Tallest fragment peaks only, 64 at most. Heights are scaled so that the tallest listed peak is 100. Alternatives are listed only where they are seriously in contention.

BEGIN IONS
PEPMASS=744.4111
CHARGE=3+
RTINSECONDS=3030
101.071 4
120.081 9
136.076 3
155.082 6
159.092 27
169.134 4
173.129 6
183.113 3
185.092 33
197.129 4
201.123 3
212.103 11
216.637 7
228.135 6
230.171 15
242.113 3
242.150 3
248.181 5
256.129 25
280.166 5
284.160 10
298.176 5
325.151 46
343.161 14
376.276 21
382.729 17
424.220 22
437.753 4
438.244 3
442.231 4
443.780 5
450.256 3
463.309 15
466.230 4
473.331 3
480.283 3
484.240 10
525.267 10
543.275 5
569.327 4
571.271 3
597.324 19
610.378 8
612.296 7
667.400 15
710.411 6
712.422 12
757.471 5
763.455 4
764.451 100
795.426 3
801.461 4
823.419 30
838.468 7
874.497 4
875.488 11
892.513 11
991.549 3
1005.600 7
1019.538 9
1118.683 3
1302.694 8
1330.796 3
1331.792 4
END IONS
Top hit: (ac)-AAASVTSPGSLELLQPGFSK(tmt), almost certain
Calculated monoisotopic mass: 2230.2048 Da; Bonds covered: 14 of 19; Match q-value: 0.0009; Measured neutral mass: 2230.211 Da; Stretches of unproven order: A1-A2, P8-E12
Matched peaks:
* 101.071 = Q immonium
* 120.081 = F immonium
* 155.082 = int PG
* 173.129 = int VT-CO
* 183.113 = int VT-H2O
* 185.092 = b(2)+
* 201.123 = int VT
* 228.135 = a(3)+
* 230.171 = tag ion
* 242.113 = int SPG
* 242.150 = int LQ
* 256.129 = b(3)+
* 325.151 = b(4)-H2O+
* 343.161 = b(4)+
* 376.276 = y(1)+
* 382.729 = y(5)++
* 424.220 = b(5)-H2O+
* 437.753 = y(6)-H2O++
* 438.244 = y(6)-NH3++
* 442.231 = b(5)+
* 463.309 = y(2)+
* 484.240 = int PGSLE
* 525.267 = b(6)-H2O+
* 543.275 = b(6)+
* 597.324 = int PGSLEL
* 610.378 = y(3)+
* 612.296 = b(7)-H2O+
* 667.400 = y(4)+
* 764.451 = y(5)+
* 801.461 = y(13)++
* 874.497 = y(6)-H2O+
* 875.488 = y(6)-NH3+
* 892.513 = y(6)+
* 1005.600 = y(7)+
* 1118.683 = y(8)+

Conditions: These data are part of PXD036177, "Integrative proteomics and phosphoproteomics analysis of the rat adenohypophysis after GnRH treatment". The biological source of the sample is Rattus norvegicus. Proteolytic enzyme: trypsin. Fragmentation: HCD; instrument: Q Exactive HF.